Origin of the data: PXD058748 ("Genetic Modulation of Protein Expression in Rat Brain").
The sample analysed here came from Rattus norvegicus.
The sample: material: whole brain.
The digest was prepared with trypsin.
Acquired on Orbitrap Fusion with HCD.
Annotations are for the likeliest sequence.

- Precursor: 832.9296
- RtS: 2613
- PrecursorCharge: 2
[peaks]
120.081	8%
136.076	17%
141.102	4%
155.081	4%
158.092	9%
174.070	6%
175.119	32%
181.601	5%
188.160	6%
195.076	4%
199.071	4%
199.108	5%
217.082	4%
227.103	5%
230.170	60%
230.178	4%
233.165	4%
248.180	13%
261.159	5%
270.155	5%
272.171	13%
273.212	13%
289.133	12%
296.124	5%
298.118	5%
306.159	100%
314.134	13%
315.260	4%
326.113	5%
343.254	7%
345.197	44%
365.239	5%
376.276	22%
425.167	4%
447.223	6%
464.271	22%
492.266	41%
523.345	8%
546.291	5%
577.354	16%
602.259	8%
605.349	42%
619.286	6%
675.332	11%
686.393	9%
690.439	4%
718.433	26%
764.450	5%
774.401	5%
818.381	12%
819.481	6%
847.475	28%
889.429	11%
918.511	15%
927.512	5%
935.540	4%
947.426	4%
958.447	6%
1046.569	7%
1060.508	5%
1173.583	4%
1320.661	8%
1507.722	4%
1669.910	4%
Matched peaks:
| m/z | ion |
|---|---|
| 175.119 | y1 +R |
| 306.159 | y2 +M |
| 619.286 | y5 +PTD |
| 818.381 | y7 +AQ |
| 947.426 | y8 +E |
| 1060.508 | y9 +L |
| 1173.583 | y10 +L |
| 1320.661 | y11 +F |
| 345.197 | b1 +(+229.16)-D |
| 492.266 | b2 +F |
| 605.349 | b3 +L |
| 718.433 | b4 +L |
| 847.475 | b5 +E |
| 918.511 | b6 +A |
| 1046.569 | b7 +Q |
| 158.092 | y1-NH3 |
| 289.133 | y2-NH3 |
| 602.259 | y5-NH3 |
| 464.271 | a2 |
| 577.354 | a3 |
| 690.439 | a4 |
| 819.481 | a5 |
| 199.071 | internal-TD-H2O |
| 199.108 | internal-PT |
| 217.082 | internal-TD |
| 233.165 | internal-FL-CO |
| 261.159 | internal-FL |
| 296.124 | internal-PTD-H2O |
| 314.134 | internal-PTD |
| 120.081 | F immonium |
| 230.170 | whole tag |
Sequences that fit:
#1 (+229.16)-DFLLEAQPTDMR [0.99]
Monoisotopic mass: 1663.8442 Da | Error: +0.2 ppm | Intensity explained: 71% | Bond coverage: 9 of 11 | Source protein: Activated CDC42 kinase 1 (Tnk2, Q5U2X5) | Protein positions: 383-394 | Observed mass: 1663.845 Da